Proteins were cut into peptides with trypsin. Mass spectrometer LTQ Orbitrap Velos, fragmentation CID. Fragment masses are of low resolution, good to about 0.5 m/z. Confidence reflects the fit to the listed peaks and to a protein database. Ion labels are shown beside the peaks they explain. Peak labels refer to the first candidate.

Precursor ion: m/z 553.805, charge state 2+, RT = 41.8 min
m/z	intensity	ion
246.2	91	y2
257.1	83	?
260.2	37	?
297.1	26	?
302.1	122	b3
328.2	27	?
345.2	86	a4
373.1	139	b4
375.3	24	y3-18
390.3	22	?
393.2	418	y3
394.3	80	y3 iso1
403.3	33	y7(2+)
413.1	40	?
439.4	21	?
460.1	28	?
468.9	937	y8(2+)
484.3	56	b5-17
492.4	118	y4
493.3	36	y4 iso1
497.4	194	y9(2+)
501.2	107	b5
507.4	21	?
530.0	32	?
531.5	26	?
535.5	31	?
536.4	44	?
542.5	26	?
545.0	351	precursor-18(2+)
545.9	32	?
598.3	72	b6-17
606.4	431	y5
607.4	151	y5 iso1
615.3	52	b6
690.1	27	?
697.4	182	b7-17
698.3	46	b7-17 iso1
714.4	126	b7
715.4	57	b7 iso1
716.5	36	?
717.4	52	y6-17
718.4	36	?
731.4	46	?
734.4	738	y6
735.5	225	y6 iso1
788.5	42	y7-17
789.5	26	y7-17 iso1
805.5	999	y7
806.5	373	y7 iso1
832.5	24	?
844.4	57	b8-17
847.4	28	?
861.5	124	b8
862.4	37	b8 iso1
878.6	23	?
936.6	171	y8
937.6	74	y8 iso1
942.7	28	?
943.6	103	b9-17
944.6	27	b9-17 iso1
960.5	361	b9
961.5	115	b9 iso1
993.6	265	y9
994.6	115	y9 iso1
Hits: {"LGMAQNVFVK": "confident, 99%"}
Theoretical neutral mass: 1105.5954 Da; Share of listed intensity explained: 91%; Bonds covered: 9 of 9; Residues the ladder does not order: none